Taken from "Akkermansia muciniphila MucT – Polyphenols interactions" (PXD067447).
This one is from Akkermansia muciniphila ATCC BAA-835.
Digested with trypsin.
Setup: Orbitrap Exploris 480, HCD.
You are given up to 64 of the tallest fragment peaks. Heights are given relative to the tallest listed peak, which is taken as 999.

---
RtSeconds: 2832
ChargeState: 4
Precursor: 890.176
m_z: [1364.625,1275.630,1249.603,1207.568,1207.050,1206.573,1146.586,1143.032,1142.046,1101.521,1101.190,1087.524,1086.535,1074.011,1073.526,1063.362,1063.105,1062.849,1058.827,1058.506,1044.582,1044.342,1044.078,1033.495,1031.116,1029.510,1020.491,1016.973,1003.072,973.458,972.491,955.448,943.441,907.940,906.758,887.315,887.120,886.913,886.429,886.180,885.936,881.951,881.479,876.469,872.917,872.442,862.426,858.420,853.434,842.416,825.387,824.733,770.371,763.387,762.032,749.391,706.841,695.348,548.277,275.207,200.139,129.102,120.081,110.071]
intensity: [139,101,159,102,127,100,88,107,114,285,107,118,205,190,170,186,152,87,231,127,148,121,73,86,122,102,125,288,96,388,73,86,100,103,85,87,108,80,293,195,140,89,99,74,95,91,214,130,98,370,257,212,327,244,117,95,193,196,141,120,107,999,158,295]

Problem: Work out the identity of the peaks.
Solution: immonium H at 110.071; b_3-H2O++ at 120.081; internal AK at 200.139; y_5+ at 548.277; y_6+ at 695.348; b_13++ at 706.841; b_14++ at 763.387; b_21+++ at 770.371; b_22+++ at 824.733; y_7-NH3+ at 825.387; y_7+ at 842.416; b_23+++ at 862.426; b_16++ at 872.442; precursor-NH3++++ at 885.936; precursor-NH3++++ M+1 at 886.180; b_9+ at 886.429; b_17++ at 907.940; y_16++ at 943.441; y_8-H2O+ at 955.448; y_8+ at 973.458; y_17++ at 1016.973; b_19-NH3++ at 1020.491; b_10+ at 1033.495; y_27+++ at 1058.506; y_18++ at 1073.526; y_9+ at 1086.535; y_28+++ at 1101.190; y_28+++ M+1 at 1101.521; y_19++ at 1142.046; b_11+ at 1146.586; y_20++ at 1206.573; y_10+ at 1249.603; b_12+ at 1275.630; y_11+ at 1364.625

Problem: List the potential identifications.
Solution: GAKKDAEADFIEHLFAAQNHDYLMFFTNTGR
Certainty: 99%
Runners-up: none in contention

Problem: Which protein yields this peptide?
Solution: DNA topoisomerase (ATP-hydrolyzing) (Amuc_1286, B2URM6), residues 560 to 590.

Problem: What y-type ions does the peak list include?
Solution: y5, y6, y7, y8, y9, y10, y11, y16, y17, y18, y19, y20, y27 and y28.

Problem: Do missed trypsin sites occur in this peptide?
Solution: 2 missed: after K3 and K4.

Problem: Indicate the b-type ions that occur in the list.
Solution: b9, b10, b11, b12, b13, b14, b16, b17, b21, b22 and b23.